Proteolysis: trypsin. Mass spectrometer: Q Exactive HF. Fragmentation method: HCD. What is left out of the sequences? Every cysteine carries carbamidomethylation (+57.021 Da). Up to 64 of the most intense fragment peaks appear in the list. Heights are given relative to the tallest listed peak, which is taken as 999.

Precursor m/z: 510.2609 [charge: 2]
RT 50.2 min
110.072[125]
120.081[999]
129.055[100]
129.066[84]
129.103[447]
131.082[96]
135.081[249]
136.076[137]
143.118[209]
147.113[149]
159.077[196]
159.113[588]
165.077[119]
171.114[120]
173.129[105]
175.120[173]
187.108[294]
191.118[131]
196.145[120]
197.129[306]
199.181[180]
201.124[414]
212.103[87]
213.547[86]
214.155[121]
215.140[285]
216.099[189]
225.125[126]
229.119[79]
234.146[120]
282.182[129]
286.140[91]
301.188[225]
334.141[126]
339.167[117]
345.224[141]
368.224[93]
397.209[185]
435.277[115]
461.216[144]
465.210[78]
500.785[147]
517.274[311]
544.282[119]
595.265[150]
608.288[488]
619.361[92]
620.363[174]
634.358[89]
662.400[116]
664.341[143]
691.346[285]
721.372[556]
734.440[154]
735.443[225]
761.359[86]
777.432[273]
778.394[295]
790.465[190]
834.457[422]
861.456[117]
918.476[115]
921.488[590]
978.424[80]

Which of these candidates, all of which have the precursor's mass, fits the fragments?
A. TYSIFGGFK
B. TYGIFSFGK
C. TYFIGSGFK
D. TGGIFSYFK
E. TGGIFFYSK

Option E. Matching b and y ions: 2 for A, 2 for B, 2 for C, 7 for D and 9 for E.

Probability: 0.90
Ions assigned: 120.08 -> F immonium, 129.10 -> y1-H2O, 691.35 -> y5, 159.08 -> b2, 216.10 -> b3, 397.21 -> y3, 147.11 -> y1, 136.08 -> Y immonium, 234.15 -> y2, 544.28 -> y4, 861.46 -> y7, 918.48 -> y8, 131.08 -> a2
Probable second peptide in the scan: VSLLFCGPK, 2+, precursor 510.78. Ions: 187.11 -> b2, 301.19 -> y3, 461.22 -> y4, 608.29 -> y5, 721.37 -> y6, 834.46 -> y7, 921.49 -> y8